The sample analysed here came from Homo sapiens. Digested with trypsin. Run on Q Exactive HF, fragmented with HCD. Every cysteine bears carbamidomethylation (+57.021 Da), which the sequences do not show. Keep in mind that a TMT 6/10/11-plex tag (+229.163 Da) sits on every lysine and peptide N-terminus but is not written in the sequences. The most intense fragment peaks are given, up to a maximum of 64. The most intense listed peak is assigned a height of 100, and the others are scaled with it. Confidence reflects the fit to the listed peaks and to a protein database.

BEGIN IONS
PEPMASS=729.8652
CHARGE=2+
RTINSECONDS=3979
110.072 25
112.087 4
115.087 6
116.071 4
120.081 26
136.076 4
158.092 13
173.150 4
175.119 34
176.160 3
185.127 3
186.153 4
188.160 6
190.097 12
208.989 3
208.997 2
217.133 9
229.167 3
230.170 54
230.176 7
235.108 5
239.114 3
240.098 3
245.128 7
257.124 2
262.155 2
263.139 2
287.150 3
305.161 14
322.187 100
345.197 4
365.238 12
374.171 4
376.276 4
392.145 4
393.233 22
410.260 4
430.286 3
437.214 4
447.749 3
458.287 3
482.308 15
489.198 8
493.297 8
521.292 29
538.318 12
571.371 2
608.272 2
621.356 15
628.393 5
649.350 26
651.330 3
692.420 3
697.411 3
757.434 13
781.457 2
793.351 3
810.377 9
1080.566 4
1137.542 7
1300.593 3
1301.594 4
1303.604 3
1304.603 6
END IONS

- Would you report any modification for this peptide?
  No modification to report.

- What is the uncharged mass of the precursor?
  A neutral mass of 1457.716 Da follows from (m/z − 1.00728) × 2.

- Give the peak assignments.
  y1 +R 175.119
y2 +F 322.187
y3 +D 437.214
y6 +PFE 810.377
b1 +Y 393.233
b2 +Q 521.292
b3 +Q 649.350
b7 1137.542
y1-NH3 158.092
y2-NH3 305.161
y6-NH3 793.351
a1 365.238
a2 493.297
a3 621.356
PF-CO internal 217.133
PF internal 245.128
QQ internal 257.124
PFE internal 374.171
FED internal 392.145
PFED internal 489.198
imm. R-NH3 112.087
imm. F 120.081
imm. Y 136.076
tag ion 230.170

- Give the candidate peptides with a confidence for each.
  YQQPFEDFR - very high, 99%